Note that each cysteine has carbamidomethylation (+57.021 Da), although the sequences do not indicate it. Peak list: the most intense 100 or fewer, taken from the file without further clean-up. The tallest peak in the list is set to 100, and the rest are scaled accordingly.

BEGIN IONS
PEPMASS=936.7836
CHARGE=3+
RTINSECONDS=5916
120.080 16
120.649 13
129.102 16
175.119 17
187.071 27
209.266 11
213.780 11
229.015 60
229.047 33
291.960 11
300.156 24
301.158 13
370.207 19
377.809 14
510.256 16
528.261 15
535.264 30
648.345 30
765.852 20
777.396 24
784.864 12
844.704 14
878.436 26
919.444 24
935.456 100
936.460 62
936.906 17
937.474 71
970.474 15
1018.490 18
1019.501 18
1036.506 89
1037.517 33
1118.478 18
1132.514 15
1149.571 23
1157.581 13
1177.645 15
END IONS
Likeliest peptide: EGLLDVEKLECEDELTGTEISCLR, probability 0.90
Precursor mass error: +3.0 ppm
Matched intensity: 42%
Bond coverage: 11 of 23
Protein match: Guanylate cyclase soluble subunit beta-1 (GUCY1B1, Q02153)
Precursor neutral mass: 2807.329 Da
Stretches of unproven order: E1-G2, L4-D5, V6-D13, T16-G17, S21-L23
Peak assignments:
175.119	y(1)
187.071	b(2)
300.156	b(3)
510.256	b(5)-H2O
528.261	b(5)
535.264	y(4)
648.345	y(5)
765.852	b(13)(2+)
777.396	y(6)
878.436	y(7)
1018.490	y(9)-H2O
1019.501	y(9)-NH3
1036.506	y(9)
1037.517	y(9) M+1
1132.514	y(19)-NH3(2+)
1149.571	y(10)

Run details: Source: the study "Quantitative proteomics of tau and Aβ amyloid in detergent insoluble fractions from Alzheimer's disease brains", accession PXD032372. Sample from Homo sapiens. The sample: material: frontal cortex; clinical group: Alzheimer's disease. Protease used: trypsin. Acquisition: HCD on Orbitrap Eclipse.